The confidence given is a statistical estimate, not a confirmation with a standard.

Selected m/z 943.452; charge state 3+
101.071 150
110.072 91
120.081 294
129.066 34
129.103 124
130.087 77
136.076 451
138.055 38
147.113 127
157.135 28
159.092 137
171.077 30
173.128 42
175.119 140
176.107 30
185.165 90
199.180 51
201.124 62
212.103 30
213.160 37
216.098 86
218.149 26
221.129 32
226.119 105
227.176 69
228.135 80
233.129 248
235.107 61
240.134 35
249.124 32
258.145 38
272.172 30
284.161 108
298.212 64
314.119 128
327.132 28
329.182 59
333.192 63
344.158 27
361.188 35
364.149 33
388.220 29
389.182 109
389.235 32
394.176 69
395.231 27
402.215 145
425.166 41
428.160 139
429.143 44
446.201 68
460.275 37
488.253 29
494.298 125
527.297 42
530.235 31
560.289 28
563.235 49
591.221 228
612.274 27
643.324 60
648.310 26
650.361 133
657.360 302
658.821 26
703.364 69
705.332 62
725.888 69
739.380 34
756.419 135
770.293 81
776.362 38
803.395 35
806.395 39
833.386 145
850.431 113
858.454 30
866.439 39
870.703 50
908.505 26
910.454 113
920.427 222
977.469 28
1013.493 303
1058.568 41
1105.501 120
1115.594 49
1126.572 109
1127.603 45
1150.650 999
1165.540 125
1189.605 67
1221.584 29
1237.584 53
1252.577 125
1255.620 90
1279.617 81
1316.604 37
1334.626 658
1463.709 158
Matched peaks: 147.113 -> y1 | 218.149 -> y2 | 648.310 -> y5 | 705.332 -> y6 | 776.362 -> y7 | 833.386 -> y8 | 920.427 -> y9 | 1105.501 -> y11 | 1252.577 -> y12 | 129.066 -> b2 | 226.119 -> b3 | 389.182 -> b4 | 446.201 -> b5 | 658.821 -> b12²⁺ | 1463.709 -> b13 | 129.103 -> y1-H2O | 130.087 -> y1-NH3 | 201.124 -> y2-NH3 | 402.215 -> y3-H2O | 101.071 -> a2 | 361.188 -> a4 | 216.098 -> internal SGA | 327.132 -> internal PDN | 344.158 -> internal QSGA | 120.081 -> Imm-F | 136.076 -> Imm-Y | 159.092 -> Imm-W
Peptide candidates:
  AGPYGQIFRPDNFIFGQSGAGNNW(ox)AK (confidence 70%)
Precursor neutral mass: 2827.334 Da

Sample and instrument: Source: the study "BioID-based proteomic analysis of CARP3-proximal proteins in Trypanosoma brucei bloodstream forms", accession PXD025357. Source species: Trypanosoma brucei. Sample conditions: material: cells; time: bloodstream form. Digestion: trypsin. The instrument in this experiment was Q Exactive. Processing: isotope clusters collapsed and converted to charge 1; other peaks left as measured.